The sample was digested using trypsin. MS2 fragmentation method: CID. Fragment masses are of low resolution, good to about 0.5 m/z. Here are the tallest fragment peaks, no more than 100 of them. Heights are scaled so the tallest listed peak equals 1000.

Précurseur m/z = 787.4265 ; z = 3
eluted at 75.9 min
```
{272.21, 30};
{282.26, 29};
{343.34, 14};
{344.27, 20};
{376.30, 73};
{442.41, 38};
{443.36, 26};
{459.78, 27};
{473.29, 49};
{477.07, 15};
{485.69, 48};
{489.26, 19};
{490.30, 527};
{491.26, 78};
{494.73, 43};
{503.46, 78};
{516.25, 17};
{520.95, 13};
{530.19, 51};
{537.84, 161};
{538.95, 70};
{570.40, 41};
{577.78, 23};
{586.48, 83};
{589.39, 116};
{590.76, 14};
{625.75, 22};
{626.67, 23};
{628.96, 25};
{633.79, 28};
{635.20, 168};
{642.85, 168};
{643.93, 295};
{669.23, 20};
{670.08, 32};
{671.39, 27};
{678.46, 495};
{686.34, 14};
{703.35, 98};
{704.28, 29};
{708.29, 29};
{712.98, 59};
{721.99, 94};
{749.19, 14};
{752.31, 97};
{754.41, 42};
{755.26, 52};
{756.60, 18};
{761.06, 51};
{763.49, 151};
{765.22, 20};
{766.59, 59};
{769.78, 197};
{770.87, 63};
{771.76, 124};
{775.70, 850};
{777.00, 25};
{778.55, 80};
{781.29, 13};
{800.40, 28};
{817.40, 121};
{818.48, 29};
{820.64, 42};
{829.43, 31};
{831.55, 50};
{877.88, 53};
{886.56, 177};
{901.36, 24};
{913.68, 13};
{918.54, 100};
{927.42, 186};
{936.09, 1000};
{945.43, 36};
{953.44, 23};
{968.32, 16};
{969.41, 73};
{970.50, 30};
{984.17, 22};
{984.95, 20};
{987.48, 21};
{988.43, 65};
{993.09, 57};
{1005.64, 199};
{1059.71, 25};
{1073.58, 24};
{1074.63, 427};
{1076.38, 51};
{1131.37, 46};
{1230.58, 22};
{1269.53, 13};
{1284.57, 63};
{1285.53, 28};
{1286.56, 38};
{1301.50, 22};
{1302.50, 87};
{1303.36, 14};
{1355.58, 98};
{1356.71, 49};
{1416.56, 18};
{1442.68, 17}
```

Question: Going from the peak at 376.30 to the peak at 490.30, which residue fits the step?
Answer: A residue mass of 114.04, that of asparagine (N), matches the observed gap of 114.00.

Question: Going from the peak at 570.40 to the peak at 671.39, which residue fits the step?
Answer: Taking the difference yields 100.99, in agreement with threonine (T), residue mass 101.05.

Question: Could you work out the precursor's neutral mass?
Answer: 2359.258 Da, from (m/z − 1.00728) × 3.

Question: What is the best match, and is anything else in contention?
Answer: [TMT6plex]-IVQTC[Carbamidomethyl]NEPLASTNNVNK[TMT6plex]
Confidence: 99%

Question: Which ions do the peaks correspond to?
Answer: 936.09 b15^2, 490.30 y2, 678.46 b10^2, 1074.63 b7, 643.93 y10^2, 1005.64 y7, 927.42 b6-H2O or b15-H2O^2, 886.56 b14^2, 642.85 b9^2, 635.20 y10-H2O^2 or y10-NH3^2, 537.84 b7^2, 763.49 b12-H2O^2, 817.40 y5, 589.39 y3, 918.54 y6, 703.35 y4, 1355.58 b10, 721.99 b11^2, 586.48 b8^2 or y9-H2O^2, 491.26 y2 M+1, 376.30 y1, 1284.57 b9, 993.09 b16^2, 831.55 b5, 1356.71 b10 M+1, 570.40 b3, 442.41 b2, 945.43 b6, 829.43 b13^2, 704.28 y4 M+1, 818.48 y5 M+1, 800.40 y5-NH3, 1285.53 b9 M+1, 671.39 b4, 1442.68 b11

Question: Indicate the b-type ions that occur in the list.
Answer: b2, b3, b4, b5, b6, b7, b9, b10, b11, b13, b14, b15 and b16.

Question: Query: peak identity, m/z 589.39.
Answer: Assignment for m/z 589.39: y3, i.e. the last 3 residues (VNK), charge 1+.

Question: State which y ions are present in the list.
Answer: y1, y2, y3, y4, y5, y6, y7 and y10.